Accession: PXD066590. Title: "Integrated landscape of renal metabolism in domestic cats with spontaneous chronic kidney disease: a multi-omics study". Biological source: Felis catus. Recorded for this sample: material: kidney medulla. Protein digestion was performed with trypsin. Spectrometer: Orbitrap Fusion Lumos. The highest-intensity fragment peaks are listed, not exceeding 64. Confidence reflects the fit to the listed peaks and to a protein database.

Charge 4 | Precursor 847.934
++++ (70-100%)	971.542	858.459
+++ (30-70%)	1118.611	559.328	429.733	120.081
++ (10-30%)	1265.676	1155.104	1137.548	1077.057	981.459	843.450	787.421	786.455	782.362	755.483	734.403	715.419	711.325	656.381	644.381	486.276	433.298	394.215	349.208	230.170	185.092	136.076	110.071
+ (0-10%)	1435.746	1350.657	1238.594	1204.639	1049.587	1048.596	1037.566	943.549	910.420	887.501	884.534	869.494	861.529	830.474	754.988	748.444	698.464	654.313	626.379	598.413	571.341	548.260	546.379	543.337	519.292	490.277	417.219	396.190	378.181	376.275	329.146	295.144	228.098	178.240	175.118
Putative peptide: [TMT6plex]-EAITAATC[Carbamidomethyl]LTEALVDHLNVGVAQAYMNQR 0.99
Molecular formula: C142[13C]4H239N40[15N]O47S2; Monoisotopic mass: 3387.7118 Da
Peak annotations: 110.071 [imm H], 136.076 [imm Y], 175.118 [y1], 230.170 [cleaved tag], 417.219 [y3], 543.337 [b3], 548.260 [y4], 644.381 [b4], 711.325 [y5], 715.419 [b5], 782.362 [y6], 786.455 [b6], 869.494 [b7-H2O], 887.501 [b7], 910.420 [y7], 981.459 [y8], 1077.057 [b18^2], 1137.548 [y10], 1155.104 [b20^2], 1204.639 [b21^2], 1350.657 [y12]